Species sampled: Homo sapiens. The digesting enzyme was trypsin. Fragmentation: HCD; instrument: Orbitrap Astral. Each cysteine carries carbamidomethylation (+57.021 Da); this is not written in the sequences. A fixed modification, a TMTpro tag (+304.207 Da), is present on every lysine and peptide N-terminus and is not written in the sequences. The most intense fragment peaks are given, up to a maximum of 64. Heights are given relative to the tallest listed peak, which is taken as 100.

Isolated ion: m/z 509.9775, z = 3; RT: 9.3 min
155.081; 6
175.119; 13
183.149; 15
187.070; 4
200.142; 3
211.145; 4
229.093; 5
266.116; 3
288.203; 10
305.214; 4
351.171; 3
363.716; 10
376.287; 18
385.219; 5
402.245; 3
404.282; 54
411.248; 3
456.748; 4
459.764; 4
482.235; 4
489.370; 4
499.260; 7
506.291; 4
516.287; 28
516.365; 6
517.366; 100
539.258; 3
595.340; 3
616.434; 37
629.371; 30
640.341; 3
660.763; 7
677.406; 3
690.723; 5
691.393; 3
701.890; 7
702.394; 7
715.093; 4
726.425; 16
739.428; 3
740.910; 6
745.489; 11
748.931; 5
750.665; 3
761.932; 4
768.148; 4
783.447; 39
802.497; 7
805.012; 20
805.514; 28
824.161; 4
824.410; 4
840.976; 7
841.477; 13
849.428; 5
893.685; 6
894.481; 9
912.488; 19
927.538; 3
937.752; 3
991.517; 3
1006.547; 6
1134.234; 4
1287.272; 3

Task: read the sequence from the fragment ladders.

The precursor ion at m/z 509.9775 carries charge 3+, so its neutral mass is 1526.911 Da.

y series, read from the C-terminus, beginning at water plus a proton (19.018):
y1 175.119: +156.101 = R
y2 288.203: +113.084 = L/I
y3 402.245: +114.042 = N
y4 516.287: +114.042 = N
y5 629.371: +113.084 = L/I
y6 726.425: +97.054 = P
y7 783.447: +57.022 = G
y8 912.488: +129.041 = E
Intact peptide (MH+) less the final y ion: 615.43 = residues left unassigned

b series, N-terminal end first, starting from the mass of a proton (1.007):
b1 404.282: +403.275 = V with the terminal +304.21
b2 517.366: +113.084 = L/I
b3 616.434: +99.068 = V
b(n) 802.497: +186.063 = maybe W, or A + D, or E + G; order not shown

The match is the peptide VLVEGPLNNLR. Its calculated mass is 1526.911 Da. Caveat: nothing in these steps tells L from I.

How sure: almost certain
Assigned peaks:
GP internal: 155.081
y1: 175.119
PL-CO internal: 183.149
EG internal: 187.070
PL internal: 211.145
NN internal: 229.093
y2: 288.203
intact tag: 305.214
y6^2: 363.716
a1: 376.287
y3-NH3: 385.219
y3: 402.245
b1: 404.282
y8^2: 456.748
a2: 489.370
y4-NH3: 499.260
y4: 516.287
b2: 517.366
b3: 616.434
y5: 629.371
y6: 726.425
y7: 783.447
b5: 802.497
y8-H2O: 894.481
y8: 912.488